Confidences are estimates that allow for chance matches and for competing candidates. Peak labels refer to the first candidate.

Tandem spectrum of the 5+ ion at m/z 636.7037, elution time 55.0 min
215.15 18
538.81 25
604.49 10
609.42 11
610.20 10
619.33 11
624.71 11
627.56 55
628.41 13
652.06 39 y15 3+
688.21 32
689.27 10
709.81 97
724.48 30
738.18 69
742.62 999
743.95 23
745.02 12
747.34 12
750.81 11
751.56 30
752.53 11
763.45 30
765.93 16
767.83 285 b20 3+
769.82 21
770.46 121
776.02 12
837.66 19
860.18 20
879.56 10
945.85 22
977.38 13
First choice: ITMSGIHENDEPIELHDQQLQFYEHR (0.90)
Modifications: none
Elemental formula: C138H207N39O46S
Monoisotopic mass: 3178.4778 Da
Intensity explained: 15%
Taxon: Magallana gigas
Neutral mass: 3178.482 Da
Order not shown by the fragments: I1-E11, P12-L20, Q21-R26

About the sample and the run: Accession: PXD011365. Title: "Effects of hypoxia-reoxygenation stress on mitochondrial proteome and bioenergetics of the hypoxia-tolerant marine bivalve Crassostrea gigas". The specimen is from Magallana gigas. The sample: material: gill mitochondria. Digestion was done with trypsin. The fragments were produced by CID. Fragment m/z values are accurate only to about 0.5.